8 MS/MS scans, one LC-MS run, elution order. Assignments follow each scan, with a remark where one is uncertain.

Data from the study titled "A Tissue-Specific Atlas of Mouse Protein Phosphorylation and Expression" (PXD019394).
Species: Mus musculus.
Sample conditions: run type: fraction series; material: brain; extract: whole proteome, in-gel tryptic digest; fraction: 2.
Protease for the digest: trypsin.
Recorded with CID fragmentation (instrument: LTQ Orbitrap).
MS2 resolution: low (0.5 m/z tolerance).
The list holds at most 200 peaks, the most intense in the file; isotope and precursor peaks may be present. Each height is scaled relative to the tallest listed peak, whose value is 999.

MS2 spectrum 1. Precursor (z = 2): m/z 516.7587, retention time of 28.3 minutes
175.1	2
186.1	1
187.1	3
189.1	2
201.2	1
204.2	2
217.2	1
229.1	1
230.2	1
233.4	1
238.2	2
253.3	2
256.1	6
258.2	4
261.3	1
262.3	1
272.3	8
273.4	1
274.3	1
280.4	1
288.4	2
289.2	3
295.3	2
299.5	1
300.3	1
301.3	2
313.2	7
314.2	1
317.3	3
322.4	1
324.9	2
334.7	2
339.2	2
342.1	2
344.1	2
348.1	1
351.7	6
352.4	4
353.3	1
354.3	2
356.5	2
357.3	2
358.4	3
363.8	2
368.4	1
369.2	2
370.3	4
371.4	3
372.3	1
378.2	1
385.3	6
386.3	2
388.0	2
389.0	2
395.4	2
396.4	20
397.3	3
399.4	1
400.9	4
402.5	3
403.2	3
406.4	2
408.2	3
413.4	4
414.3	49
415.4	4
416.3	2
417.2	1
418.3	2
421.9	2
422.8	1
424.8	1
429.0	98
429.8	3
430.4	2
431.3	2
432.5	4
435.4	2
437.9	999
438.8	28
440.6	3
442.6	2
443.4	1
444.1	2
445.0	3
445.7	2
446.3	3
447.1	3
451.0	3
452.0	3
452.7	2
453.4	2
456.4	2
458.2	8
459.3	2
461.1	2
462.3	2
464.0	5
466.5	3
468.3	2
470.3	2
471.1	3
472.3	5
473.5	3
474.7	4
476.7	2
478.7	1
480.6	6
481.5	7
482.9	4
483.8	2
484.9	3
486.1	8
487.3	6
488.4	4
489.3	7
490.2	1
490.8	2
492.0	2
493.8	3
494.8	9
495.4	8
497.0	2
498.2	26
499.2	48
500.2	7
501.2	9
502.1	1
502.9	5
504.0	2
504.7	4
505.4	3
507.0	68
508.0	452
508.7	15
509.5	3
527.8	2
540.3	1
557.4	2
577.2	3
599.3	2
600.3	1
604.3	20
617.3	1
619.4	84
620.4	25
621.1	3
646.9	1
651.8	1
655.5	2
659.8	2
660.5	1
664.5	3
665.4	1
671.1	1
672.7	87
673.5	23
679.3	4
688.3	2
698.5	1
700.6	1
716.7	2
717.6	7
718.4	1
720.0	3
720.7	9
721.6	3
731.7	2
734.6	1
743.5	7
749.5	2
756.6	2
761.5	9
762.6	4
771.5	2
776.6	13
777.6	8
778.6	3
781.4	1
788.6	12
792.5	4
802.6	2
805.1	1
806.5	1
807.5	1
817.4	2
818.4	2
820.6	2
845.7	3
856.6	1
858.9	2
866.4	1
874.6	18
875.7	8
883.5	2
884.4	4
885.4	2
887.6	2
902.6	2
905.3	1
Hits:
#1 GTPGTPSYPR, long shot
Peak assignments:
  414.3 b(5)+
  415.4 b(5)+ 13C
  429.0 y(8)-H2O++
  437.9 y(8)++
  508.0 parent-H2O++
  619.4 y(5)+
  620.4 y(5)+ 13C

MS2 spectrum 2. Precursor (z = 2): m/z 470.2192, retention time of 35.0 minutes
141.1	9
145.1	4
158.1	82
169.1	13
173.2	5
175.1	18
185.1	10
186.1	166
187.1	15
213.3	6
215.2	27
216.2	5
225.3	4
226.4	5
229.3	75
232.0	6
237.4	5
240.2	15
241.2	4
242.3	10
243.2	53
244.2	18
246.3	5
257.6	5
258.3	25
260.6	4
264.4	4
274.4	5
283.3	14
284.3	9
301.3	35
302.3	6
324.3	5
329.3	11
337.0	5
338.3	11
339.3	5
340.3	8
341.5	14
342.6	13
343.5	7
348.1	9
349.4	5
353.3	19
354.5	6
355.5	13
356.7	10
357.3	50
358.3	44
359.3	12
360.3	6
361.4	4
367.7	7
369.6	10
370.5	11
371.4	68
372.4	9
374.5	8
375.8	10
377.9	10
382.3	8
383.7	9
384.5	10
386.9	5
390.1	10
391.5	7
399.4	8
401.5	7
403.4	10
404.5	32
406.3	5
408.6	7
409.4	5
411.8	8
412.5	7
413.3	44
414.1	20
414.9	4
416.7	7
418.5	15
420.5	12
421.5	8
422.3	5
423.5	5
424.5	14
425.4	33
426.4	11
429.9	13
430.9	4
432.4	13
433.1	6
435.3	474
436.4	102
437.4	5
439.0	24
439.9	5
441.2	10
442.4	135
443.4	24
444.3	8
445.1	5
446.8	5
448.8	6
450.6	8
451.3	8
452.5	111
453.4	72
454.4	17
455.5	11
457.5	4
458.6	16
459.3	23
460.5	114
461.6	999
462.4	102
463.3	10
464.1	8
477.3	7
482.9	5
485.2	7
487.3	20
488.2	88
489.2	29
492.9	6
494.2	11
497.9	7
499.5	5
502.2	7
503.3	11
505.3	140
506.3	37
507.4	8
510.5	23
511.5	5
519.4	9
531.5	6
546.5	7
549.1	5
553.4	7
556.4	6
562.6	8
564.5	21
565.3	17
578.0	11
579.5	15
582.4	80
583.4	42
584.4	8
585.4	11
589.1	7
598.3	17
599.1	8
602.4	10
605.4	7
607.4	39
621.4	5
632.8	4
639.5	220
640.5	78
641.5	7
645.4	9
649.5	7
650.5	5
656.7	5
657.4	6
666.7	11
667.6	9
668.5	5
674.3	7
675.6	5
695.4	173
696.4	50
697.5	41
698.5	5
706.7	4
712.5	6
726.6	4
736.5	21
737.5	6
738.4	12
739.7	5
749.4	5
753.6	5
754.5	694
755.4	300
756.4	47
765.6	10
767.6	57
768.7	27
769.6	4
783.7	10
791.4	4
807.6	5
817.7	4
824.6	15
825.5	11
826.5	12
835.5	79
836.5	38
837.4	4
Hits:
#1 NAN[Deamidated]GFPYR, near certain
Molecular formula: C42H58N12O13; Monoisotopic mass: 938.4246 Da; Precursor error: -0.8 ppm; Bonds covered: 5 of 7; Source protein: Microtubule-associated protein 2 (Map2, P20357); Location: 44-51
Peak assignments:
  158.1 a(2)+ or y(1)-NH3+
  186.1 b(2)+
  301.3 b(3)+
  413.3 y(7)++
  435.3 y(3)+
  436.4 y(3)+ 13C
  461.6 parent-H2O++
  487.3 b(5)-H2O+
  488.2 b(5)-NH3+
  489.2 b(5)-NH3+ 13C
  505.3 b(5)+
  506.3 b(5)+ 13C
  582.4 y(4)+
  639.5 y(5)+
  640.5 y(5)+ 13C
  754.5 y(6)+
  755.4 y(6)+ 13C

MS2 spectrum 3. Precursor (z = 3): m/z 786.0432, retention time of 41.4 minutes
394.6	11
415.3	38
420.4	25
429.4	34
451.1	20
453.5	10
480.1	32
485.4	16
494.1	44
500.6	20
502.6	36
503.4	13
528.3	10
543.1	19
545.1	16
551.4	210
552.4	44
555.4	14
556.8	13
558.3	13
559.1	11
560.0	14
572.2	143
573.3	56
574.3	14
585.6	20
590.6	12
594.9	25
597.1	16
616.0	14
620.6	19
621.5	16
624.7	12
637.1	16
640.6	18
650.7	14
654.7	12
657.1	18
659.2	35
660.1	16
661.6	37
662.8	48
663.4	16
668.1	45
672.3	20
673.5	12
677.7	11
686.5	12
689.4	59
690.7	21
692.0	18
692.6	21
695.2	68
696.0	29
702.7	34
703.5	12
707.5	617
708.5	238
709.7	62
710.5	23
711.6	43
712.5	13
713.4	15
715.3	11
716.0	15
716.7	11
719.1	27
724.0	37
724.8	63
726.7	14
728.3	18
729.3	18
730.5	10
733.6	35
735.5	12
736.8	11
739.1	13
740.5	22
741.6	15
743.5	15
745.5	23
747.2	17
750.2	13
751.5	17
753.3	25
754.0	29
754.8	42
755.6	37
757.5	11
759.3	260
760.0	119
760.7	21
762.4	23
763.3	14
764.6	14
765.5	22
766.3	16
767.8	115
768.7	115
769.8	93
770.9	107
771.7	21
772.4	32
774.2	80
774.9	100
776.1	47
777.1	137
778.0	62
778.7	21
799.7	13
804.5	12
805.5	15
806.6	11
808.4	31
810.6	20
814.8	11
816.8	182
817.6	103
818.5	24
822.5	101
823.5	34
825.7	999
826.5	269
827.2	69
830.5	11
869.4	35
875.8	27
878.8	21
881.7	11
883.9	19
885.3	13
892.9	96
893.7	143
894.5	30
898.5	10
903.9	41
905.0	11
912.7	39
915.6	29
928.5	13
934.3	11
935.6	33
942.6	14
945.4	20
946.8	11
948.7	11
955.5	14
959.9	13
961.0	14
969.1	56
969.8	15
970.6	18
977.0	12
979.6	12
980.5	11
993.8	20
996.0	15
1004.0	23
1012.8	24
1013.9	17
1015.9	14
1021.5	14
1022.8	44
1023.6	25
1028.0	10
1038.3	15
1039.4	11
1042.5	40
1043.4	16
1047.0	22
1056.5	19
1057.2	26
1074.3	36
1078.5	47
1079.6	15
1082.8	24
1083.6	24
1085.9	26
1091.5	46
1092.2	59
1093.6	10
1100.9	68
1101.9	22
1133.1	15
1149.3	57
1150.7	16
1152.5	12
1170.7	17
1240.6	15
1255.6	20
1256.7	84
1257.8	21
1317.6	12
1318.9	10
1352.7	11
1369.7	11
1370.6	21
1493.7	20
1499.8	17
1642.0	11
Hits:
#1 RGVSGDREENSFSLN[Deamidated]SSISSAR, very likely
Molecular formula: C94H154N32O39; Monoisotopic mass: 2355.1051 Da; Precursor error: +1.1 ppm; Bonds covered: 7 of 21; Source protein: Microtubule-associated protein 2 (Map2, P20357); Location: 1557-1578
Peak assignments:
  420.4 y(4)+
  572.2 b(6)+
  573.3 b(6)+ 13C
  689.4 y(7)-H2O+
  707.5 y(7)+
  708.5 y(7)+ 13C
  759.3 b(14)-H2O++ or b(14)-NH3++
  767.8 b(14)++
  816.8 b(15)-H2O++ or b(15)-NH3++
  822.5 y(8)+
  823.5 y(8)+ 13C
  825.7 b(15)++
  892.9 y(16)++
  935.6 y(9)+
  969.1 b(18)++
  1256.7 y(12)+
  1257.8 y(12)+ 13C
  1370.6 y(13)+

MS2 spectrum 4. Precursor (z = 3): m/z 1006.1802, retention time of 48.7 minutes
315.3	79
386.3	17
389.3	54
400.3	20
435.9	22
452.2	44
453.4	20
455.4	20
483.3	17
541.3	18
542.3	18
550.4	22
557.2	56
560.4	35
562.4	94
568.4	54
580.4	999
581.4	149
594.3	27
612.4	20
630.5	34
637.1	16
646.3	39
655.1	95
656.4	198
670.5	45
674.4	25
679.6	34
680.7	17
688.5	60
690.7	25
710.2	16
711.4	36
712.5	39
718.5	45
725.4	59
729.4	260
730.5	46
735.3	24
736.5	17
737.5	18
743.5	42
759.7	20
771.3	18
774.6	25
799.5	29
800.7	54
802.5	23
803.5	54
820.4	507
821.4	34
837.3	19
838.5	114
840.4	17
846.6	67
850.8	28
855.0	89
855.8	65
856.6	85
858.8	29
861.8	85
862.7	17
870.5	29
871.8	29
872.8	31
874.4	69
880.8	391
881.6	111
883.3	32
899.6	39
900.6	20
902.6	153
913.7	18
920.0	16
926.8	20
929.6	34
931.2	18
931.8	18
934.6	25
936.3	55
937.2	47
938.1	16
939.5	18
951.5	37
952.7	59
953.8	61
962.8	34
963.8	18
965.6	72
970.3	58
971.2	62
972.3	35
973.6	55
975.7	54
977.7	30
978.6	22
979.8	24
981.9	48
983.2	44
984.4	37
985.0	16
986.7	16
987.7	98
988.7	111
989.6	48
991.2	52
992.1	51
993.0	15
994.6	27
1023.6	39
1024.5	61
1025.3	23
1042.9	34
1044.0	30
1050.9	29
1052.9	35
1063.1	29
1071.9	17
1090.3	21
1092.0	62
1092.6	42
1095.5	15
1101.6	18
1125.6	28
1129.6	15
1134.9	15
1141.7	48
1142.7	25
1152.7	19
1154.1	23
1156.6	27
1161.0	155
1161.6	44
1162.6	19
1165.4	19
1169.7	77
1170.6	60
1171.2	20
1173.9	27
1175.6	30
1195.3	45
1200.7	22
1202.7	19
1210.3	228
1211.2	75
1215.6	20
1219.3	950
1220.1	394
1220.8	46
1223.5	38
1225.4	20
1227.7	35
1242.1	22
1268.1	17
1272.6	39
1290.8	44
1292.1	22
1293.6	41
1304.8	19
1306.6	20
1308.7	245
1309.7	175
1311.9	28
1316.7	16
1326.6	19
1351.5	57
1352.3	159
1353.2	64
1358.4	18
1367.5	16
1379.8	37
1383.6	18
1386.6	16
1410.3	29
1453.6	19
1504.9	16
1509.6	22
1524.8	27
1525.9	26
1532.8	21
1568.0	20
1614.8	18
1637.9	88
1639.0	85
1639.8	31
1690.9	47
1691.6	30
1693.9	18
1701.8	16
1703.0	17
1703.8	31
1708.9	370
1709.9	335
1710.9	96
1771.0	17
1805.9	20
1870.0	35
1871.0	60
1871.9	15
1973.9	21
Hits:
#1 AALGSPAPATGASGQASELAPSTADSAVPPAPAK, very likely
Molecular formula: C129H210N36O47; Monoisotopic mass: 3015.5149 Da; Precursor error: +1.3 ppm; Bonds covered: 9 of 33; Source protein: Neural cell adhesion molecule 1 (Ncam1, A0A0A6YY91); Location: 1015-1048; Specificity: one end was not made by the enzyme
Peak assignments:
  315.3 y(3)+
  400.3 b(5)+
  550.4 b(7)-H2O+
  562.4 y(6)-H2O+
  568.4 b(7)+
  580.4 y(6)+
  581.4 y(6)+ 13C
  655.1 y(14)++ or b(16)++
  820.4 y(9)-NH3+ or b(10)-NH3+
  855.0 y(18)++ or b(20)++
  965.6 b(12)+
  988.7 b(23)-H2O++
  1023.6 y(11)+
  1161.0 b(27)-H2O++ or b(27)-NH3++
  1210.3 b(28)-H2O++
  1219.3 b(28)++
  1308.7 y(14)+ or b(16)+
  1379.8 y(15)+
  1524.8 b(18)+
  1525.9 b(18)+ 13C
  1637.9 b(19)+
  1639.0 b(19)+ 13C
  1708.9 y(18)+ or b(20)+
  1805.9 b(21)+

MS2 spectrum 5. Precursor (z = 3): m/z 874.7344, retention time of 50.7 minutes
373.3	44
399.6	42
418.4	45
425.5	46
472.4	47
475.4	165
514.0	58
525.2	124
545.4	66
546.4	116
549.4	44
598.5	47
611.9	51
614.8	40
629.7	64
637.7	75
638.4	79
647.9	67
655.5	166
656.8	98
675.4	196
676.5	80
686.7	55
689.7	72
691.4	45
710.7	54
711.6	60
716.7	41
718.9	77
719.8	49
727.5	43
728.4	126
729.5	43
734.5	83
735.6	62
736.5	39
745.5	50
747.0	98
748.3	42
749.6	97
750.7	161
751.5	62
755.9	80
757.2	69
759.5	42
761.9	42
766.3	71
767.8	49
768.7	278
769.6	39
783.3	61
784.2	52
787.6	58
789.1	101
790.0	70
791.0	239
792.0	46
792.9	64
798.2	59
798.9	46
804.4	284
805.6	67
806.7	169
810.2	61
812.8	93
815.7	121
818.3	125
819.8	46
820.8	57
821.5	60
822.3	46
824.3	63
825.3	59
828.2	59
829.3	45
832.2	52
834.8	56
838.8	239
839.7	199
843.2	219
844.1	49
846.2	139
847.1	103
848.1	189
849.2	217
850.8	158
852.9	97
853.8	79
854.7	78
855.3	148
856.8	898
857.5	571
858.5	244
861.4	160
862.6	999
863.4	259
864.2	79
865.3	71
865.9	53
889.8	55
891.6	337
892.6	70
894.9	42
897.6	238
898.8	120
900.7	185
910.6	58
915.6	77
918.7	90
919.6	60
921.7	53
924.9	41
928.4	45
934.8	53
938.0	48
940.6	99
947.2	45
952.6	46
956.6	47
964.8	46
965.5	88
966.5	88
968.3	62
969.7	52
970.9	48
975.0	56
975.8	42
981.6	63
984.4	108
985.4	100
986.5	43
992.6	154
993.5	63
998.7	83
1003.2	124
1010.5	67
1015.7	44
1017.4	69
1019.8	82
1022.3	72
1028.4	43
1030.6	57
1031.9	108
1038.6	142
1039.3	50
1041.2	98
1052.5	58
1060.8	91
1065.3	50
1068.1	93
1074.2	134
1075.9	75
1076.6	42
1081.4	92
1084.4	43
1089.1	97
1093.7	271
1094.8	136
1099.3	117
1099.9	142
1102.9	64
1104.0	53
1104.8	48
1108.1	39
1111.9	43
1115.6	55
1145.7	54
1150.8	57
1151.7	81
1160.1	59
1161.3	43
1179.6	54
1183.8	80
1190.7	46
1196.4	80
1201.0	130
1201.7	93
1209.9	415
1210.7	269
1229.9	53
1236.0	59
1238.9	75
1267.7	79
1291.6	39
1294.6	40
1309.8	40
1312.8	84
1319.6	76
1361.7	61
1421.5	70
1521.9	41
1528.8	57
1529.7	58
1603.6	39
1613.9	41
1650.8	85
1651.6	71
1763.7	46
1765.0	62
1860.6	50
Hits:
#1 QPANMILETGQESETTSEEAGDVGK selected as M+1, very likely
#2 QPANMILETGQ[Deamidated]ESETTSEEAGDVGK, long shot
Molecular formula: C106H173N29O46S; Monoisotopic mass: 2620.1810 Da; Bonds covered: 16 of 24; Source protein: Transport and Golgi organization protein 1 homolog (Mia3, Q8BI84); Location: 756-780
Peak assignments (best match):
  418.4 y(4)+
  475.4 y(5)+
  546.4 y(6)+
  611.9 y(12)++
  638.4 b(6)-NH3+
  655.5 b(6)+ or y(13)++
  656.8 b(12)++
  675.4 y(7)+
  676.5 y(7)+ 13C
  768.7 b(7)+
  769.6 b(7)+ 13C
  804.4 y(8)+
  806.7 b(15)-H2O++
  812.8 y(16)++
  815.7 b(15)++
  856.8 b(16)-H2O++
  862.6 y(17)++
  891.6 y(9)+
  892.6 y(9)+ 13C
  897.6 b(8)+
  898.8 b(8)+ 13C
  900.7 b(17)-H2O++
  918.7 y(18)-H2O++
  981.6 b(9)-NH3+
  984.4 y(19)++
  992.6 y(10)+
  993.5 y(10)+ 13C
  998.7 b(9)+
  1038.6 b(19)++ or b(10)-NH3+
  1074.2 b(20)++
  1093.7 y(11)+
  1094.8 y(11)+ 13C
  1183.8 b(11)+
  1209.9 b(23)++
  1309.8 y(13)+
  1312.8 b(12)+
  1528.8 b(14)+
  1529.7 b(14)+ 13C

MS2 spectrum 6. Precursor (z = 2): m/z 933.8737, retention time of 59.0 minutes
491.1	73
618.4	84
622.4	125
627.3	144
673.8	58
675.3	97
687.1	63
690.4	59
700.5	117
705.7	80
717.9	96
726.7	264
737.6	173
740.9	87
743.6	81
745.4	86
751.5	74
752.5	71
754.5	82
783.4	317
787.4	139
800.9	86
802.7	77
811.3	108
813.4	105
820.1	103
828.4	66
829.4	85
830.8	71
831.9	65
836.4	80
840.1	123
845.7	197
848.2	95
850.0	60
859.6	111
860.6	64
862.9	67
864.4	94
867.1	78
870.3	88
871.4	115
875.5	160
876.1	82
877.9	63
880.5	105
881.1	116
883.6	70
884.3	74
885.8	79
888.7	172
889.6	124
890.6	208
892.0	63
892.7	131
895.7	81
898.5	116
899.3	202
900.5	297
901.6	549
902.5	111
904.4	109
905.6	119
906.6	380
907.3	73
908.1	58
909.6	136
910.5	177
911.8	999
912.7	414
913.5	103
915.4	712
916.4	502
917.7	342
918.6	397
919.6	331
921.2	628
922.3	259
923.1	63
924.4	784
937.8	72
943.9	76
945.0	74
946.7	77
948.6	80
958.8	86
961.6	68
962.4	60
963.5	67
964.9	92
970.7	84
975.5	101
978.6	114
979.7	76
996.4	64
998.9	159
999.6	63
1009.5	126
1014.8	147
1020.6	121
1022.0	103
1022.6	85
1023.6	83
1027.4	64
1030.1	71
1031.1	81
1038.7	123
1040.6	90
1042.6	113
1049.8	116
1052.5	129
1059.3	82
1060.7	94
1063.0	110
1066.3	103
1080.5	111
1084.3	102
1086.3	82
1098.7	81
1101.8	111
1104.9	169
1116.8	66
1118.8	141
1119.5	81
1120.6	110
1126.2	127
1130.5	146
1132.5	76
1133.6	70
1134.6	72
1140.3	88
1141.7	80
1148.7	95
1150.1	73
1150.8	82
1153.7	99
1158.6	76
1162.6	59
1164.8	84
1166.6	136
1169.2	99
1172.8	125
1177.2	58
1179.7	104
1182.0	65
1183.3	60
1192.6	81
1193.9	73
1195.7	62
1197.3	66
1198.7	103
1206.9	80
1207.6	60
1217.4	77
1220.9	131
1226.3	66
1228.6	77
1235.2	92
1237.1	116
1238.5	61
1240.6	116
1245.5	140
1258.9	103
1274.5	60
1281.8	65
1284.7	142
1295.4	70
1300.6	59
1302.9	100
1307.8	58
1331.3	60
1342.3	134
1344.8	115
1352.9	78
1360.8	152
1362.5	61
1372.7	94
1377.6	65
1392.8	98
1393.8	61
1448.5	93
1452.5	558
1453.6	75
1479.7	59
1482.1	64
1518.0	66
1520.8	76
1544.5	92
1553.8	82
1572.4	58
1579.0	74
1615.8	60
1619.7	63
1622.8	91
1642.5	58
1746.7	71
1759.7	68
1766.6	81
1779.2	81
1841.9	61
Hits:
#1 WDLPDSDWDN[Deamidated]DSSSAR, near certain
Molecular formula: C78H107N21O33; Monoisotopic mass: 1865.7340 Da; Precursor error: -0.6 ppm; Bonds covered: 6 of 15; Source protein: Spectrin beta chain (Sptbn2, Q68FG2); Location: 26-41
Peak assignments:
  622.4 y(6)+
  627.3 b(5)+
  783.4 y(14)++
  811.3 b(7)-H2O+
  829.4 b(7)+
  924.4 parent-H2O++
  1130.5 b(9)+
  1228.6 b(10)-NH3+
  1240.6 y(11)+
  1245.5 b(10)+
  1452.5 y(13)+
  1453.6 y(13)+ 13C

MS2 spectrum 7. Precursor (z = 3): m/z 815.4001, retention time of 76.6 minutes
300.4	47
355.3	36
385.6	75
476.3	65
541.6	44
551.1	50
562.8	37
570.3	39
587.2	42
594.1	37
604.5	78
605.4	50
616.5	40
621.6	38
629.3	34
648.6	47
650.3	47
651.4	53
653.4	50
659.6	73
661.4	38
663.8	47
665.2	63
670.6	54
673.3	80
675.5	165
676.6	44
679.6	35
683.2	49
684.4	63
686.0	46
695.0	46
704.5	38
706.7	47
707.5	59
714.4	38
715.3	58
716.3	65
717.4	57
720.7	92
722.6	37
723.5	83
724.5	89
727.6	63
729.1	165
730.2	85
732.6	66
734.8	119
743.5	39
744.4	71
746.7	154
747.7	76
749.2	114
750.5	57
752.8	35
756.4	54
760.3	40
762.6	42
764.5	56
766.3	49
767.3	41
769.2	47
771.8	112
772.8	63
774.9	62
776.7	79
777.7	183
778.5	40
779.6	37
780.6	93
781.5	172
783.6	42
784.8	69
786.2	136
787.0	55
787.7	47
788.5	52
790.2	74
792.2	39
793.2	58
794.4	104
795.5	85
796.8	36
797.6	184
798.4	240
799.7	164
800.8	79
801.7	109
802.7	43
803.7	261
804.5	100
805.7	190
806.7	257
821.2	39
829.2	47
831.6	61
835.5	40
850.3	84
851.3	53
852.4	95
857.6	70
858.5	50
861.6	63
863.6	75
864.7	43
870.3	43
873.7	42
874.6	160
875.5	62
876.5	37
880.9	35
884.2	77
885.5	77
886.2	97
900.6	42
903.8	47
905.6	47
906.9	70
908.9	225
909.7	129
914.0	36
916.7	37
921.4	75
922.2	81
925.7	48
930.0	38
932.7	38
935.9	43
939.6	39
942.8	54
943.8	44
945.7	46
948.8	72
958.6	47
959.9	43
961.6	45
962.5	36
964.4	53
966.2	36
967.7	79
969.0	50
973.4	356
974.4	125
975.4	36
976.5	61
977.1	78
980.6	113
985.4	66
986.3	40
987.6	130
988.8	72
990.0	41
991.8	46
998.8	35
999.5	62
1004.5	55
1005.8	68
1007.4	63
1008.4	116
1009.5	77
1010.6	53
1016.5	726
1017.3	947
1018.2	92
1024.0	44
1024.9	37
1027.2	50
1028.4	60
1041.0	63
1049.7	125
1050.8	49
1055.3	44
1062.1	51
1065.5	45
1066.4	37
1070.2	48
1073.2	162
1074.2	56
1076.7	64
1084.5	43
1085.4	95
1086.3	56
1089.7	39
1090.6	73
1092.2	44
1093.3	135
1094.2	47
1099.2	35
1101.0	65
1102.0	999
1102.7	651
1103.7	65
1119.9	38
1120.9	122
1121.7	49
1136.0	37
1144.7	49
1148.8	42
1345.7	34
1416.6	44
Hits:
#1 LEGLSENTDYTVLLQAAQEATR plus a sodium ion in place of a proton (+21.982 Da), site not determined, very likely
Source protein: Tenascin-R (Tnr, Q8BYI9); Location: 1096-1117
Peak assignments:
  476.3 y(4)+
  604.5 y(5)+
  675.5 y(6)+
  676.6 y(6)+ 13C
  720.7 b(13)-H2O++
  743.5 b(7)+
  746.7 y(7)+
  747.7 y(7)+ 13C
  786.2 b(14)++
  850.3 b(15)++
  874.6 y(8)+
  875.5 y(8)+ 13C
  908.9 y(16)++
  973.4 y(17)++
  987.6 y(9)+
  988.8 y(9)+ 13C
  1016.5 y(18)++
  1049.7 b(19)++
  1073.2 y(19)++
  1085.4 b(20)++
  1102.0 y(20)++

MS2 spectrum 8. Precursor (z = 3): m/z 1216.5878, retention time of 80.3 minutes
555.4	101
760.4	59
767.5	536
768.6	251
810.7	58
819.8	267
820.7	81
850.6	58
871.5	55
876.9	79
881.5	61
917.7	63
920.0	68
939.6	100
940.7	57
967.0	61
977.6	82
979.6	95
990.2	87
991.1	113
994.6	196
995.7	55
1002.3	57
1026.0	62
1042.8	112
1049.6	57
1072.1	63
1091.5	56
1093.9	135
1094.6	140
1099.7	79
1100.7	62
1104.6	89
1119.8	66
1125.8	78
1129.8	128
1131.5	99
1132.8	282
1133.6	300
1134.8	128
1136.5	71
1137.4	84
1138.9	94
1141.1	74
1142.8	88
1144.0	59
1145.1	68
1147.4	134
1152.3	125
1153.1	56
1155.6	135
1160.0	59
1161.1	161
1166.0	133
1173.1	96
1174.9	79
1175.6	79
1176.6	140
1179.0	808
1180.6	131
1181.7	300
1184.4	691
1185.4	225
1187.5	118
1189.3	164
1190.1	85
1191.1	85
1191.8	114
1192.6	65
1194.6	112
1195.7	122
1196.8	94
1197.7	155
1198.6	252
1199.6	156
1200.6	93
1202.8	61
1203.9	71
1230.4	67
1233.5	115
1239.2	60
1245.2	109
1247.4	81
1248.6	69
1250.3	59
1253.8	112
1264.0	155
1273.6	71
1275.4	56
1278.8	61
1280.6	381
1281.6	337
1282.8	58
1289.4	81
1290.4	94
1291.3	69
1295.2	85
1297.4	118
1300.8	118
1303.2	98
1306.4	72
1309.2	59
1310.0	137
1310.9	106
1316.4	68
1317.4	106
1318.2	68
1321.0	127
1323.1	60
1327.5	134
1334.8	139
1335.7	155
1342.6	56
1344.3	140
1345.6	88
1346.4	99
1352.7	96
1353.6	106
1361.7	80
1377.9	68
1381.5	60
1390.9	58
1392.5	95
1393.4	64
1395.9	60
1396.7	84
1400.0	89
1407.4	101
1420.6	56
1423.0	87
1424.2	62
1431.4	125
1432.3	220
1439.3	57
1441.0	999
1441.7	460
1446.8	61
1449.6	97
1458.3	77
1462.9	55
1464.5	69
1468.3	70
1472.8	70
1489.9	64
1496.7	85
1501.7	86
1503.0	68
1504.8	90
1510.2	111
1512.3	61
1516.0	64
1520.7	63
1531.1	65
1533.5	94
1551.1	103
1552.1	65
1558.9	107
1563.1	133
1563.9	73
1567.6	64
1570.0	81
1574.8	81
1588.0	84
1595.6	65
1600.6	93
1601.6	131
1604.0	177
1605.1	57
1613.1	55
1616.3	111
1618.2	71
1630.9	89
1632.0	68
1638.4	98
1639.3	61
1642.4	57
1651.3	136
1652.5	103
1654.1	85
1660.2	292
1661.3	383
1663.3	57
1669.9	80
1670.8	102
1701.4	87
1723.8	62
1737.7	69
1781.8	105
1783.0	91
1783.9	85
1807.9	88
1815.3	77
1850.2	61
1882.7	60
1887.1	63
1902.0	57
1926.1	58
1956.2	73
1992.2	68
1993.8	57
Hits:
#1 VEYELSEEGDEPQ[Deamidated]YLDLPSTATSVNIPDLLPGR, toss-up
Peak assignments:
  555.4 y(5)+
  767.5 y(7)+
  768.6 y(7)+ 13C
  819.8 y(16)++
  850.6 b(7)+
  977.6 y(9)-NH3+
  979.6 b(8)+
  990.2 y(19)++
  994.6 y(9)+
  995.7 y(9)+ 13C
  1133.6 b(10)-H2O+
  1134.8 b(10)-H2O+ 13C
  1180.6 y(11)+
  1184.4 b(21)++
  1280.6 b(11)+
  1352.7 y(13)+
  1400.0 y(26)++
  1441.0 b(26)++
  1464.5 y(27)++
  1604.0 b(29)++
  1669.9 b(14)+
  1670.8 b(14)+ 13C